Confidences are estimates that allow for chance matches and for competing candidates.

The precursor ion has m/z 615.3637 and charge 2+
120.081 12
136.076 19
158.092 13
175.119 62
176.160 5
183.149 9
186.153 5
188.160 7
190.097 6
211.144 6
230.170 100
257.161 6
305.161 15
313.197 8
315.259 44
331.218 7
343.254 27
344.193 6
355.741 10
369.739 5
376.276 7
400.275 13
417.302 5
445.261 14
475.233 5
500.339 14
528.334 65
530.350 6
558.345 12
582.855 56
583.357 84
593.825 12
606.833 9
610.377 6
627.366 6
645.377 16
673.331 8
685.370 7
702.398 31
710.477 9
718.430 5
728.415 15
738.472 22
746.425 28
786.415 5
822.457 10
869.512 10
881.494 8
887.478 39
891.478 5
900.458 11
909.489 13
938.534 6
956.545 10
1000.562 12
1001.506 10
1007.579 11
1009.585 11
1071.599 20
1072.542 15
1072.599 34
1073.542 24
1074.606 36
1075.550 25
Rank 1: (+229.16)-IGQPIMSVR
Match confidence: confident, 99%
Could also be: nothing close
Modified residues: a TMT 6/10/11-plex tag on the N-terminus | Elemental formula: C51[13C]4H97N14[15N]O14S | Mass error: -2.9 ppm | Share of listed intensity explained: 43% | Protein's organism: Drosophila melanogaster | Residues whose order the peaks leave open: P4-I5
Peak identities:
230.170,intact tag
528.334,b3
175.119,y1
315.259,a1
887.478,y8
702.398,y6
343.254,b1
738.472,b5
500.339,a3
158.092,y1-NH3
400.275,b2
956.545,b7
869.512,b6
710.477,a5
685.370,y6-NH3
257.161,y2-NH3
344.193,y3-NH3
938.534,b7-H2O
475.233,y4-NH3
Likely interfering peptide: (+229.16)-TNLSTYFR (2+, m/z 615.84): b2 445.261, b3 558.345, b4 645.377, y5 673.331, b5 746.425, y6 786.415, y7 900.458, b6 909.489

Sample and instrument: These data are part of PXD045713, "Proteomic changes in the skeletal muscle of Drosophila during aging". The origin of the sample is Drosophila melanogaster. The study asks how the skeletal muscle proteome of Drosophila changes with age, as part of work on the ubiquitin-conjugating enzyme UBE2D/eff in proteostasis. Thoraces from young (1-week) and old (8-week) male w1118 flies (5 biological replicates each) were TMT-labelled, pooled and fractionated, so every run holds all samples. Sample conditions: run type: fraction series; strain: w1118; material: thorax (skeletal muscle), male; mixed conditions: age 1 week and 8 weeks; fraction: 3. Protease used: trypsin. Mass spectrometer: Orbitrap Fusion. Fragmentation method: HCD.